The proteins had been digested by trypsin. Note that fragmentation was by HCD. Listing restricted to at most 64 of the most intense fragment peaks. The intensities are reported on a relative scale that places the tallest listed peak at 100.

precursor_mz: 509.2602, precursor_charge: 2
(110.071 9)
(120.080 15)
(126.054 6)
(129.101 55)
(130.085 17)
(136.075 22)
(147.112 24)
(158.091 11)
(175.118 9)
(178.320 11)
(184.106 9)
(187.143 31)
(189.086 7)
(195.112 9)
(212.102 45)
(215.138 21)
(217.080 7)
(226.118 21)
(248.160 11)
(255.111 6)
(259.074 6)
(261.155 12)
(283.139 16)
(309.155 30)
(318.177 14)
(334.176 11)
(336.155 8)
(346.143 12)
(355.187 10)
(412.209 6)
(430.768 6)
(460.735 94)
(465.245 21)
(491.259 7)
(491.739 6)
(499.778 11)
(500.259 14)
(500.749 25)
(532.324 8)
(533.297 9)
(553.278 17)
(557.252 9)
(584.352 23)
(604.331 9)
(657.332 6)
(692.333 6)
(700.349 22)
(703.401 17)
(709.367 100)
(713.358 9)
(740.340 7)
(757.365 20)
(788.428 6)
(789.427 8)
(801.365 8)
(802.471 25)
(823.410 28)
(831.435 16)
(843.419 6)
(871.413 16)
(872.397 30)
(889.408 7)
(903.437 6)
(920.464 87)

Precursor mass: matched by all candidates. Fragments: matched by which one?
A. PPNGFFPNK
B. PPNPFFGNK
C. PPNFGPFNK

Candidate B.

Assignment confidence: 99%
Identified fragments: imm(F) (120.080), y1-H2O+ (129.101), y1-NH3+ (130.085), y1+ (147.112), PN-CO internal (184.106), b2+ (195.112), PN internal (212.102), y2+ (261.155), b3+ (309.155), y3+ (318.177), y6++ (355.187), y7++ (412.209), y8++ (460.735), y4+ (465.245), parent-H2O++ (500.259), parent-NH3++ (500.749), b5+ (553.278), y6-NH3+ (692.333), b6+ (700.349), y6+ (709.367), b7-NH3+ (740.340), b7+ (757.365), y7+ (823.410), a8+ (843.419), b8+ (871.413), y8-NH3+ (903.437), y8+ (920.464)